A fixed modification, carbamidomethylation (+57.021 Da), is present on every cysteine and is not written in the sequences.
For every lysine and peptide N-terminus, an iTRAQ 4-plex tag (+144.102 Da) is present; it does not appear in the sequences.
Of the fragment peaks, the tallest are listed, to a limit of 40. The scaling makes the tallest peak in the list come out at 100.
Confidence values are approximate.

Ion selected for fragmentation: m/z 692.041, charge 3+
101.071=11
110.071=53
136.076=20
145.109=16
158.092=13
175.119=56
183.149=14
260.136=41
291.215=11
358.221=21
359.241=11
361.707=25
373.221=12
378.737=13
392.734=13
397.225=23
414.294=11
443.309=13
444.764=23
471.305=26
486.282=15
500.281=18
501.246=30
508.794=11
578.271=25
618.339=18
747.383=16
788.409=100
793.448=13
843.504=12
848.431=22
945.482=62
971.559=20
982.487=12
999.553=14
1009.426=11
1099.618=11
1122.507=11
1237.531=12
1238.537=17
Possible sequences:
1) VNIHGGAVSLGHPIGMSGAR	90%
Modified residues: only the fixed ones; Formula: C86[13C]3H148N29[15N]O25S; Calculated mass: 2073.1024 Da; Share of listed intensity explained: 45%; Bond coverage: 8 of 19; Protein match: Acetyl-CoA acetyltransferase, mitochondrial (Acat1, Q8QZT1); Location: 371-390; Stretches of unproven order: V1-N2, H4-G6, V8-L10, G11-H12, P13-I14, G15-A19
Fragment matches:
788.409,y8
175.119,y1
110.071,H immonium
471.305,b3
578.271,y6
361.707,b6++
397.225,b7++
358.221,b2
145.109,intact tag
793.448,b7
443.309,a3
158.092,y1-NH3
982.487,y10

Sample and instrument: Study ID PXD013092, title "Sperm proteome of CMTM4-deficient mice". Sampled organism(s): Mus musculus. Experimental condition: material: sperm; itraq mix: Cmtm4 knockout and wild type. The peptides come from proteins digested with trypsin. MS instrument: Q Exactive.